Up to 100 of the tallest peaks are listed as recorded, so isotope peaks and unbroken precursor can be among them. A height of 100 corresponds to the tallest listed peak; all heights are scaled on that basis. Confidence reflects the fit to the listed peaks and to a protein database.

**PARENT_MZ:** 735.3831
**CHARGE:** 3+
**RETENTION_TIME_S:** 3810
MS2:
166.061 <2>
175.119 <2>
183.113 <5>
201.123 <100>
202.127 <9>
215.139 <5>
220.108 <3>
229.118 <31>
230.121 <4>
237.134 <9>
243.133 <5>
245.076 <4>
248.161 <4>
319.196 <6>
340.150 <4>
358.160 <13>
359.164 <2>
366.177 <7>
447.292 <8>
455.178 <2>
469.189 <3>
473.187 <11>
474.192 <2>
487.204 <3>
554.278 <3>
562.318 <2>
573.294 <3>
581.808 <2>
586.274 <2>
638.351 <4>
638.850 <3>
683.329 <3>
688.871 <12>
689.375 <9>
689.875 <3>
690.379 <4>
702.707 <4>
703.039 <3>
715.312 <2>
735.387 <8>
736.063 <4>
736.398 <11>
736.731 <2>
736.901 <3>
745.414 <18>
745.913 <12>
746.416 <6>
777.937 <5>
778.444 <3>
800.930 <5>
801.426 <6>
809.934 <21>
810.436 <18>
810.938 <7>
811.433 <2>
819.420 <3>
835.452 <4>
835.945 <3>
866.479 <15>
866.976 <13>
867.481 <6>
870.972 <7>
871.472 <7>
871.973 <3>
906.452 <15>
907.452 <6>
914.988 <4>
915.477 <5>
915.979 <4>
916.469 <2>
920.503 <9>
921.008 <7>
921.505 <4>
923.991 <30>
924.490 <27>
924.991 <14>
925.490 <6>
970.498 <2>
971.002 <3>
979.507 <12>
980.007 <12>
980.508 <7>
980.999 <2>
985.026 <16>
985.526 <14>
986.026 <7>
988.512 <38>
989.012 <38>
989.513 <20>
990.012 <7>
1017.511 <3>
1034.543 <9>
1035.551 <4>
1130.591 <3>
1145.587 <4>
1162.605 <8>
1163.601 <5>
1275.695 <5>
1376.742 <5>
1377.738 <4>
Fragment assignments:
y2 248.161
y3 319.196
y4 447.292
y5 562.318
y7 819.420
y8 906.452
y9 1034.543
y10 1162.605
y10 2+ 581.808
y11 1275.695
y11 2+ 638.351
y12 1376.742
y12 2+ 688.871
y13 2+ 745.414
y14 2+ 809.934
y15 2+ 866.479
y16 2+ 923.991
y17 2+ 988.512
b2 229.118
b3 358.160
b4 473.187
b5 586.274
b6 715.312
y9-NH3 1017.511
y10-NH3 1145.587
y10-NH3 2+ 573.294
y14-H2O 2+ 800.930
y16-H2O 2+ 914.988
y16-NH3 2+ 915.477
y17-H2O 2+ 979.507
b3-H2O 340.150
b4-H2O 455.178
a2 201.123
int LT 215.139
int LE 243.133
int ED 245.076
int EDLE 487.204
a2 isotope 202.127
b2 isotope 230.121
b3 isotope 359.164
b4 isotope 474.192
y11 2+ isotope 638.850
y12 2+ isotope 689.375
y12 2+ 2nd isotope 689.875
y12 2+ 3rd isotope 690.379
y13 2+ isotope 745.913
y13 2+ 2nd isotope 746.416
y14-H2O 2+ isotope 801.426
y14 2+ isotope 810.436
y14 2+ 2nd isotope 810.938
y14 2+ 3rd isotope 811.433
y15 2+ isotope 866.976
y15 2+ 2nd isotope 867.481
y8 isotope 907.452
y16-NH3 2+ isotope 915.979
y16 2+ isotope 924.490
y16 2+ 2nd isotope 924.991
y16 2+ 3rd isotope 925.490
y17-H2O 2+ isotope 980.007
y17-H2O 2+ 2nd isotope 980.508
y17 2+ isotope 989.012
y17 2+ 2nd isotope 989.513
y17 2+ 3rd isotope 990.012
y9 isotope 1035.551
y10 isotope 1163.601
y12 isotope 1377.738
Interpretation: DLEDLELTIQKSEQDKATK
Conf.: 0.99
Intensity explained: 79%
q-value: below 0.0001

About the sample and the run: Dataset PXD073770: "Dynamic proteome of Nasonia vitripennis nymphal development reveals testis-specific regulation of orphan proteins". The sample derives from Nasonia vitripennis. Protease for the digest: trypsin. Data acquired on Q Exactive HF.